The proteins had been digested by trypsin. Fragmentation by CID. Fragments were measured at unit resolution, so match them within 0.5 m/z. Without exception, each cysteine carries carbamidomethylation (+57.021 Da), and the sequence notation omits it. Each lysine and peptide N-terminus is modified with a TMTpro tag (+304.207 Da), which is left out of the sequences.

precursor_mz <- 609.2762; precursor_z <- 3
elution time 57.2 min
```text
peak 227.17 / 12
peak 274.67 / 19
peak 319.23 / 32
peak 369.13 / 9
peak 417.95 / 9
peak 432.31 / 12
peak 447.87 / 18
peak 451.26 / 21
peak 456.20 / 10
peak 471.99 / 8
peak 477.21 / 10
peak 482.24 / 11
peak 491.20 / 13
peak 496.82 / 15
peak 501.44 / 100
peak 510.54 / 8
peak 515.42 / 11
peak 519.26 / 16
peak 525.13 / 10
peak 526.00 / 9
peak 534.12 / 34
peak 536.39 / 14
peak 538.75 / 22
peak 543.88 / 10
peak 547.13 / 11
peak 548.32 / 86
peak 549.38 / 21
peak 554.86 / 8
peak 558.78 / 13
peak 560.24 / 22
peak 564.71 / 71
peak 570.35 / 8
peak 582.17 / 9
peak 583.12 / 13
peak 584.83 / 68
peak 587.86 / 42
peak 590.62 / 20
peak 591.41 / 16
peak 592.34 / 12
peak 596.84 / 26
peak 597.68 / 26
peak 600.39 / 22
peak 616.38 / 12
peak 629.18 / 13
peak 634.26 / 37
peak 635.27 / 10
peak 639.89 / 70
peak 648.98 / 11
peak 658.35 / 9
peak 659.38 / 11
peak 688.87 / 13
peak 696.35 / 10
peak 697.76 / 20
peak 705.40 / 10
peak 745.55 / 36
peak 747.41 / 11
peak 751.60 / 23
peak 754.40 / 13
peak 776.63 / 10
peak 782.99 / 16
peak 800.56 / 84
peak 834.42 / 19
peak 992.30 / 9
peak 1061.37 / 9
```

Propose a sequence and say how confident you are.
EDS(+79.97)FESLDSLGSR
Probability correct: 99%

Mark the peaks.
{"y_3": 319.23, "y_8(2+)": 417.95, "y_4": 432.31, "y_9(2+)": 482.24, "b_6-98(2+)": 491.20, "y_5": 519.26, "b_7-18(2+)": 587.86, "b_7(2+)": 596.84, "y_6": 634.26, "y_6 iso1": 635.27, "b_9-98(2+)": 648.98, "b_9(2+)": 697.76, "b_10-98(2+)": 705.40, "b_10-18(2+)": 745.55, "y_7": 747.41, "b_10(2+)": 754.40, "b_11(2+)": 782.99, "y_8": 834.42, "b_5": 992.30, "b_6-18": 1061.37}

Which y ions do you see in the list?
y3, y4, y5, y6, y7, y8 and y9.

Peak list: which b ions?
b5, b7, b9, b10 and b11.